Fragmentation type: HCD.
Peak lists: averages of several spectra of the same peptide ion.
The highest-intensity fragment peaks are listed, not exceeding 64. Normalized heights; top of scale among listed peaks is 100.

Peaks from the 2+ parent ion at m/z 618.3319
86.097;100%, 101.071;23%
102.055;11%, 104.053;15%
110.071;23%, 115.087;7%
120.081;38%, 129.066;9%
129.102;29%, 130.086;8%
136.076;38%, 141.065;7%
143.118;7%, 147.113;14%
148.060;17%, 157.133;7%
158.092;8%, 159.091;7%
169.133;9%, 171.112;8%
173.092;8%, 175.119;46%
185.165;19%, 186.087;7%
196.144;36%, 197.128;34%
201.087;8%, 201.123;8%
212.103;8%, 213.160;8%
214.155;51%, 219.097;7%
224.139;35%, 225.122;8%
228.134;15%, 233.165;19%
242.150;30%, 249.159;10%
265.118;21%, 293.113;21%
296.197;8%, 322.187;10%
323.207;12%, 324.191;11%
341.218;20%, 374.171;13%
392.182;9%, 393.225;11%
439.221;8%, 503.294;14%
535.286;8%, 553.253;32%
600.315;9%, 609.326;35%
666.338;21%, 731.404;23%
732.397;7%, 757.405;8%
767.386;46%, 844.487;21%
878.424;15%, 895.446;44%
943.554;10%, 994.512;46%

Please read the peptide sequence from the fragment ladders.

Given a precursor m/z of 618.3319 and a charge of 2+, the neutral mass equals 1234.649 Da.

y ladder as read from the C-terminus, with water plus a proton (19.018) as the base:
y1 175.119: +156.101 = R
y2 322.187: +147.068 = F
y3 393.225: +71.038 = A
y 553.253: +160.028 = perhaps C + G (order unknown)
y 666.338: +113.085 = L/I
y 767.386: +101.048 = T
y 895.446: +128.060 = Q
y 994.512: +99.066 = V
Subtracting the last y ion from MH+: 241.14 = perhaps L/I + Q (order unknown)

b series, N-terminal end first, starting from the mass of a proton (1.007):
b2 242.150: +241.143 = perhaps L/I + Q (order unknown)
b3 341.218: +99.068 = V

Sequence with mass gaps: (241.143 Da)VQTL(160.028 Da)AFR. L is written for L/I.

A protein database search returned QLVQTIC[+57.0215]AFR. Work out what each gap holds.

The gap of 241.143 is QL, calculated 241.143.
The gap of 160.028 is C[+57.0215], calculated 160.031.
Total: 1234.649 Da calculated, 1234.649 Da from the precursor.

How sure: 0.99
What each peak is:
Imm-L/I 86.097
a(1) 101.071
Imm-F 120.081
y(1)-NH3 158.092
y(1) 175.119
int. LV-CO 185.165
int. LV 213.160
a(2) 214.155
b(2)-H2O 224.139
b(2)-NH3 225.122
int. VQ 228.134
b(2) 242.150
y(2) 322.187
b(3)-H2O 323.207
b(3)-NH3 324.191
b(3) 341.218
y(3) 393.225
y(7)-H2O 2+ 439.221
y(4) 553.253
prec-H2O 2+ 609.326
y(5) 666.338
y(6) 767.386
y(7)-NH3 878.424
y(7) 895.446
y(8) 994.512